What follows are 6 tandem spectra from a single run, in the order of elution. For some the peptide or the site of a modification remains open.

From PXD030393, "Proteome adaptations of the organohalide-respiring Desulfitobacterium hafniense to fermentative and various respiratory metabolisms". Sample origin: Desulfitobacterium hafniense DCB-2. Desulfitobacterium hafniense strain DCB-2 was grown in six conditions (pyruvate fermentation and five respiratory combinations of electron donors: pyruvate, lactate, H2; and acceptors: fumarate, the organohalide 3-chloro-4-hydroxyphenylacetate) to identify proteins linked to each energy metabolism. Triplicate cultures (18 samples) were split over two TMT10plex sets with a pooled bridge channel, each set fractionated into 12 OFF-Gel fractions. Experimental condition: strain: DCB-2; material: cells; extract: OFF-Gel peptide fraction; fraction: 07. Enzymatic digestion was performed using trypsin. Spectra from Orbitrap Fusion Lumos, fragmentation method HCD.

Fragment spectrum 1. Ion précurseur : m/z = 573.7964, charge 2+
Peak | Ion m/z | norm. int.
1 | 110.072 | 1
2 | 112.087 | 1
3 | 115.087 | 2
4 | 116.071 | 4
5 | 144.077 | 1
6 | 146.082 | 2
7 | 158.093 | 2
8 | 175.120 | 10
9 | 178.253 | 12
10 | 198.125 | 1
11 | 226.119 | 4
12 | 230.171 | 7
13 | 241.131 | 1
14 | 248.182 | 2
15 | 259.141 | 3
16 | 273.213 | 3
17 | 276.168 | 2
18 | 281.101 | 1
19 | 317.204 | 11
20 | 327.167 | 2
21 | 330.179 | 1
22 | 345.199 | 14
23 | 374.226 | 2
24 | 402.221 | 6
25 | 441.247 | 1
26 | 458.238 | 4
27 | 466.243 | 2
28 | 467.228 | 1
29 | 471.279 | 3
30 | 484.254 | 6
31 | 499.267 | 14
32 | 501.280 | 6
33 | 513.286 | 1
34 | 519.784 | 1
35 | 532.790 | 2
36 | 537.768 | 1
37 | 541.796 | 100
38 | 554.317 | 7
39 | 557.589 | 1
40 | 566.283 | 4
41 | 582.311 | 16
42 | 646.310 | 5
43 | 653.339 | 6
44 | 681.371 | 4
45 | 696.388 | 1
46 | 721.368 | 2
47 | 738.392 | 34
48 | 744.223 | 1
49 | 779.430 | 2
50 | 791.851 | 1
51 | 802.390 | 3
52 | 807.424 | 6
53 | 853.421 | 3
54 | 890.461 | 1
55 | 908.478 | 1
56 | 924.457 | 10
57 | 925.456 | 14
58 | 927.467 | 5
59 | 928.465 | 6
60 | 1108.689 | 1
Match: unidentified
Neutral mass: 1145.578 Da

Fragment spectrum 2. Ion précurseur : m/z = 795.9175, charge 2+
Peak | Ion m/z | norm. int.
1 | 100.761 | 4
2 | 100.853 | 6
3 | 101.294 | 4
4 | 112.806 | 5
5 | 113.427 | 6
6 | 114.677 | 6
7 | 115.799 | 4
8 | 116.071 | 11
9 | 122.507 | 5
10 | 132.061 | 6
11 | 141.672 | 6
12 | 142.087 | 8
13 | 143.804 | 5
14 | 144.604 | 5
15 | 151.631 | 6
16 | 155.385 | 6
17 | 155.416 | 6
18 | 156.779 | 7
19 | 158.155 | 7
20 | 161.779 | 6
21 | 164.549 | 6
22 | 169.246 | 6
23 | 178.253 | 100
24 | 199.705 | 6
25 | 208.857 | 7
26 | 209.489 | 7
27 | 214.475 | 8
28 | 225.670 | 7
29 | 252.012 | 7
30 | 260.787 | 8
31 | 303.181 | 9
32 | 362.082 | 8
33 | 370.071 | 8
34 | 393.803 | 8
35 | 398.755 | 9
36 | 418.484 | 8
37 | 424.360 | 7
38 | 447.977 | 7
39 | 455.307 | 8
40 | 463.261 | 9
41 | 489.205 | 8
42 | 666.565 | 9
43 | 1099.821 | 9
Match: unidentified
Neutral mass: 1589.820 Da

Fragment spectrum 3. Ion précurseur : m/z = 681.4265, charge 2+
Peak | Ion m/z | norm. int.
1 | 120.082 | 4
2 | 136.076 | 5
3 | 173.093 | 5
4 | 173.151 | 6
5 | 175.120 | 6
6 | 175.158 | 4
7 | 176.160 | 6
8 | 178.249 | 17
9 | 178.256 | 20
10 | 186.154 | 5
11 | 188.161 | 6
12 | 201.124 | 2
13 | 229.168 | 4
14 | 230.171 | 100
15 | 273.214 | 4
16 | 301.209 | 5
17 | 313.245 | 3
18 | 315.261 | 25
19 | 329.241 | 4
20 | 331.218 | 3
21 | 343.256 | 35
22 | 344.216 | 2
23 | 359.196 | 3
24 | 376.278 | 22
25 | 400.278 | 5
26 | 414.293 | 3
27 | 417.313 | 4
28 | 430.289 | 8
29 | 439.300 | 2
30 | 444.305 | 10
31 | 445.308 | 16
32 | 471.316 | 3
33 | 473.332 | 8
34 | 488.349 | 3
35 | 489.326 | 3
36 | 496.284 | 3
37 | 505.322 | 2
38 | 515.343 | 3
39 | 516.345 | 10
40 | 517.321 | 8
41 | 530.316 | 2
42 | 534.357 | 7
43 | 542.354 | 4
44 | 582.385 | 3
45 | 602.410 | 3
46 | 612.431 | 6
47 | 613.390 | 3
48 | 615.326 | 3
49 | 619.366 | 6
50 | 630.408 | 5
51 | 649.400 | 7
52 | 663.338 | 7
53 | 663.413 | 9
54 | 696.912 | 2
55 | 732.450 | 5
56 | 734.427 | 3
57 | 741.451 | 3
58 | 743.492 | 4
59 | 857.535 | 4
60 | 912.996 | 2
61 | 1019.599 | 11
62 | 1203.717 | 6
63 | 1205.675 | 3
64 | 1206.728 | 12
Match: (tmt)-LSSLLNEK(tmt) (95%)
PTMs: a TMT 6/10/11-plex tag on the N-terminus and a TMT 6/10/11-plex tag on K8
Mass error: +3.9 ppm
Protein: Sigma54 specific transcriptional regulator, Fis family (Dhaf_0585, B8FV05)
Residues: 145-152
Neutral mass: 1360.838 Da
Fragment annotation: 230.171 [intact tag] | 343.256 [b(1)] | 315.261 [a(1)] | 376.278 [y(1)] | 1019.599 [y(7)] | 430.289 [b(2)] | 517.321 [b(3)] | 619.366 [y(3)] | 732.450 [y(4)] | 630.408 [b(4)] | 743.492 [b(5)] | 857.535 [b(6)] | 602.410 [a(4)] | 489.326 [a(3)] | 505.322 [y(2)]

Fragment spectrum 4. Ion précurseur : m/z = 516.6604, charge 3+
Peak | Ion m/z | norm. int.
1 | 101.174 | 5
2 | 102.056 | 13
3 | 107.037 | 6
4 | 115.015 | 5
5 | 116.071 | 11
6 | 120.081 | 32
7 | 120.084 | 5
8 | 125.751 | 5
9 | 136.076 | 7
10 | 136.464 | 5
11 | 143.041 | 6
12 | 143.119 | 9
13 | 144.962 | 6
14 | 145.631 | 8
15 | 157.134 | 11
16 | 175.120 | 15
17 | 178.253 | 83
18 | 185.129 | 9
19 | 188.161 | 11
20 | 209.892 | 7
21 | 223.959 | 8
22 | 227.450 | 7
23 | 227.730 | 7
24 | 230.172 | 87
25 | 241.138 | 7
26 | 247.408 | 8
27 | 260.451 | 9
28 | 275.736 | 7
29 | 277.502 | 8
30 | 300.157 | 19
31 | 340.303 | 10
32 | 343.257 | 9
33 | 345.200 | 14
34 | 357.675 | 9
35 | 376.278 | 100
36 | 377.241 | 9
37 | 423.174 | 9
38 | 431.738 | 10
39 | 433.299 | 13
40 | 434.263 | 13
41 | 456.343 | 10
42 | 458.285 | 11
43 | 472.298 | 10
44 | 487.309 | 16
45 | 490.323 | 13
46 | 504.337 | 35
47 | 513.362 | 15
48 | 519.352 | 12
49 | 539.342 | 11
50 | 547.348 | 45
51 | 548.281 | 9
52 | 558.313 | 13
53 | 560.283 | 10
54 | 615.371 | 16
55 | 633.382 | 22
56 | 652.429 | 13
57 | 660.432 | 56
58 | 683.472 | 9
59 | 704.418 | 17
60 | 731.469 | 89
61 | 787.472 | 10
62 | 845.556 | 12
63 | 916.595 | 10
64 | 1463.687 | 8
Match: (tmt)-FGLLALAEQK(tmt) (99%)
PTMs: a TMT 6/10/11-plex tag on the N-terminus and a TMT 6/10/11-plex tag on K10
Mass error: +6.8 ppm
Neutral mass: 1546.959 Da
Fragment annotation: 376.278 [y(1)] | 731.469 [b(5)] | 230.172 [intact tag] | 660.432 [b(4)] | 547.348 [b(3)] | 504.337 [y(2)] | 120.081 [imm F] | 633.382 [y(3)] | 704.418 [y(4)] | 487.309 [y(2)-NH3] | 615.371 [y(3)-H2O] | 434.263 [b(2)] | 102.056 [imm E] | 519.352 [a(3)] | 157.134 [internal-LA-CO] | 185.129 [internal-LA] | 377.241 [b(1)]

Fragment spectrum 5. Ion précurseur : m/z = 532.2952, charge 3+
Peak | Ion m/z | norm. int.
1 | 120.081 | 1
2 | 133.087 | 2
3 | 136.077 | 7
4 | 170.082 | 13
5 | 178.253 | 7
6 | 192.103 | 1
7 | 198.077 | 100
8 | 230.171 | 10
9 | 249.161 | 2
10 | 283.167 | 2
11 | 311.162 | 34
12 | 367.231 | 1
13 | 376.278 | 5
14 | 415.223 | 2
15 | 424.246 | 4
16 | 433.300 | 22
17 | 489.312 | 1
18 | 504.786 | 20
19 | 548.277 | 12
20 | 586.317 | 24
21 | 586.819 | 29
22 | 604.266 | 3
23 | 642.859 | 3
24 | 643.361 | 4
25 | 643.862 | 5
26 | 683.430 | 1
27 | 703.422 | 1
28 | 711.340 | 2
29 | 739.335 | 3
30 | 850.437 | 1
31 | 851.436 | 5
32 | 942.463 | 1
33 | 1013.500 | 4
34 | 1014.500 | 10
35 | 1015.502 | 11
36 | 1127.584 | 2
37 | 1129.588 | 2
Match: no reliable match
Neutral mass: 1593.864 Da

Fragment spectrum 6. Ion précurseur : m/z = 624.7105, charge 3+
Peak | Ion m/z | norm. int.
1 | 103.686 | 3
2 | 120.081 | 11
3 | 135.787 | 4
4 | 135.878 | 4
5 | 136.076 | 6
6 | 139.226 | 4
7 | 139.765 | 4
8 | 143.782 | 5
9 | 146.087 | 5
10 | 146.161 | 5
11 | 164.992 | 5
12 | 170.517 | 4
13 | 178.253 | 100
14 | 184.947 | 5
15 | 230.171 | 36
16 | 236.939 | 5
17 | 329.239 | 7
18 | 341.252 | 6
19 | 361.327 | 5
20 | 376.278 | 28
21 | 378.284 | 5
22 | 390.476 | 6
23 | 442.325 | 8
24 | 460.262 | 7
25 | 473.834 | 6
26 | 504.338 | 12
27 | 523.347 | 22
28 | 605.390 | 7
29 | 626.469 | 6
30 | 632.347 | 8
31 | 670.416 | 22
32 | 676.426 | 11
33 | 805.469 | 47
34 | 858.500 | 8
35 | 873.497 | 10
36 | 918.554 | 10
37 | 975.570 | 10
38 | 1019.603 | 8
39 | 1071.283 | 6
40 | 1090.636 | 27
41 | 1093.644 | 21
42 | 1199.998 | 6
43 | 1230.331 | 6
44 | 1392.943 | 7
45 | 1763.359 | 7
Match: (tmt)-VIYAELGNLFFK(tmt) (99%)
PTMs: a TMT 6/10/11-plex tag on the N-terminus and a TMT 6/10/11-plex tag on K12
Mass error: +7.2 ppm
Protein: Glycosyl transferase family 2 (Dhaf_4188, B8FTV3)
Residues: 533-544
Neutral mass: 1871.110 Da
Fragment annotation: 805.469 [b(5)] | 230.171 [intact tag] | 376.278 [y(1)] | 523.347 [y(2)] | 670.416 [y(3)] | 120.081 [imm F] | 676.426 [b(4)] | 918.554 [b(6)] | 975.570 [b(7)] | 442.325 [b(2)] | 329.239 [b(1)] | 605.390 [b(3)] | 136.076 [imm Y]